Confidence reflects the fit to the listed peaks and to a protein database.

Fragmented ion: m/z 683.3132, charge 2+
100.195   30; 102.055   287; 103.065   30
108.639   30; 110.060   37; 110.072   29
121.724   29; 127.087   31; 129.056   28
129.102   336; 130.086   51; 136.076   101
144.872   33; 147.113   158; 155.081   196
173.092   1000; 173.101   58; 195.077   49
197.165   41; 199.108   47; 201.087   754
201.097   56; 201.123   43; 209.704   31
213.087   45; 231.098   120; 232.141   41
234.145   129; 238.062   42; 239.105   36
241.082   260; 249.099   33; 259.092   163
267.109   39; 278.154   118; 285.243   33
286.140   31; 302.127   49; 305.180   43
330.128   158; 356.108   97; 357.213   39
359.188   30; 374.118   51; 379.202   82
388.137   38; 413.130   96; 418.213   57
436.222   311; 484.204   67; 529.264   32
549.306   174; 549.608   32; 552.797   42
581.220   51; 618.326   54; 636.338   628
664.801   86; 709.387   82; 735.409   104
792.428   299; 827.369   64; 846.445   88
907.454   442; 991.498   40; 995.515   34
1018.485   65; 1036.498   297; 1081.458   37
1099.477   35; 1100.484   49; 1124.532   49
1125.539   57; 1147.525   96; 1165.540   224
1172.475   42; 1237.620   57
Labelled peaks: a2 (173.092), b2 (201.087), y6 (636.338), y9 (907.454), y1-H2O (129.102), y4 (436.222), y8 (792.428), y10 (1036.498), imm E (102.055), EE-H2O internal (241.082), y11 (1165.540), y5 (549.306), EE internal (259.092), y1 (147.113), b3 (330.128), EE-CO internal (231.098), y2 (278.154), y7 (735.409), EED-H2O internal (356.108), y11-H2O (1147.525), y3 (379.202), y10-H2O (1018.485), y4-H2O (418.213), y6-H2O (618.326), y1-NH3 (130.086), EED internal (374.118), SL internal (201.123), GVSL internal (357.213), EEE internal (388.137)
Best candidate: AEEEDGVSLGTMK (0.99)
Formula: C55H92N14O24S
Precursor error: -0.8 ppm
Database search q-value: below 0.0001

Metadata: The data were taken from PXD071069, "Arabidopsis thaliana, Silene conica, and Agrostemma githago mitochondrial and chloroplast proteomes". Recorded for this sample: organism: Arabidopsis thaliana; strain: Col-0; material: purified chloroplasts from rosette leaves; time: about 9 weeks after sowing; medium: potting mix, short day (10 h light); extract: PreOmics iST lysis, S-trap tryptic digest. The proteins were cleaved with trypsin. The instrument was Q Exactive HF, and the fragmentation method was HCD.